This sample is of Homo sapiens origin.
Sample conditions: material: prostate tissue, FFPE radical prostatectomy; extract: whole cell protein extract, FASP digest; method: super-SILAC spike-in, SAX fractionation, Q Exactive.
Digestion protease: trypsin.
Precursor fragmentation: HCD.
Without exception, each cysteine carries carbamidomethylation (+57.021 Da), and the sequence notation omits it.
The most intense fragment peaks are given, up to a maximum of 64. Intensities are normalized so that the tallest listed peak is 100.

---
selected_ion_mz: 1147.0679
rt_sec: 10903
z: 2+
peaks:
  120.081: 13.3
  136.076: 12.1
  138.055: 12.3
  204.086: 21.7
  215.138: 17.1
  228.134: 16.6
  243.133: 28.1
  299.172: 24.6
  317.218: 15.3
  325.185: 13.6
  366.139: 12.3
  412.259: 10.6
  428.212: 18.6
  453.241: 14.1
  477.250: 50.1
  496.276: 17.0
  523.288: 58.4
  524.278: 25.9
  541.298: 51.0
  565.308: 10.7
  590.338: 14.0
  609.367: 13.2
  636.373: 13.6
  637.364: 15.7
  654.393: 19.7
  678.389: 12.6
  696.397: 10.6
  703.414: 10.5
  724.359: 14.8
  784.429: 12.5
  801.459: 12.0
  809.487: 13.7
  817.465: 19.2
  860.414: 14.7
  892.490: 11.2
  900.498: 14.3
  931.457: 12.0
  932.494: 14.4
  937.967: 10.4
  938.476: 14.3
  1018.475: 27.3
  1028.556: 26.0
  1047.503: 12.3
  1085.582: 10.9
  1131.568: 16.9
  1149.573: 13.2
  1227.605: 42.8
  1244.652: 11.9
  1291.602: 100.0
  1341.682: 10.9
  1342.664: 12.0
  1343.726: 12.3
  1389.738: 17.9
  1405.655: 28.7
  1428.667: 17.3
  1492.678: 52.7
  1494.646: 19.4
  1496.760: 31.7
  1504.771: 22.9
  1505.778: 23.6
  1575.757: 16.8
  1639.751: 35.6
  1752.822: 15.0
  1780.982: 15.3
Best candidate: ELLNALFSNPM[+15.9949]DDNLICAVK (confidence 0.99)
Modified residues: oxidation on M11; Elemental formula: C99H161N25O33S2; Mass error: +3.6 ppm; Explained intensity: 58%; Cleavages seen: 13 of 19; Source protein: Polyadenylate-binding protein-interacting protein 1 (PAIP1, Q9H074); Location: 302-321; Precursor neutral mass: 2292.121 Da; Residues whose order the peaks leave open: E1-L2, L3-A5, P10-M11, A18-K20
Fragment ions:
m/z 120.081: immonium F
m/z 215.138: a2
m/z 228.134: internal LN
m/z 243.133: b2
m/z 299.172: internal LNA
m/z 317.218: y3
m/z 412.259: internal LLNA
m/z 453.241: b4-NH3
m/z 477.250: y4
m/z 523.288: b5-H2O
m/z 524.278: b5-NH3
m/z 541.298: b5
m/z 590.338: y5
m/z 636.373: b6-H2O
m/z 637.364: b6-NH3
m/z 654.393: b6
m/z 703.414: y6
m/z 784.429: b7-NH3
m/z 801.459: b7
m/z 817.465: y7
m/z 932.494: y8
m/z 1047.503: y9
m/z 1227.605: y11-CH4SO
m/z 1291.602: y11
m/z 1405.655: y12
m/z 1492.678: y13
m/z 1575.757: y14-CH4SO
m/z 1639.751: y14
m/z 1752.822: y15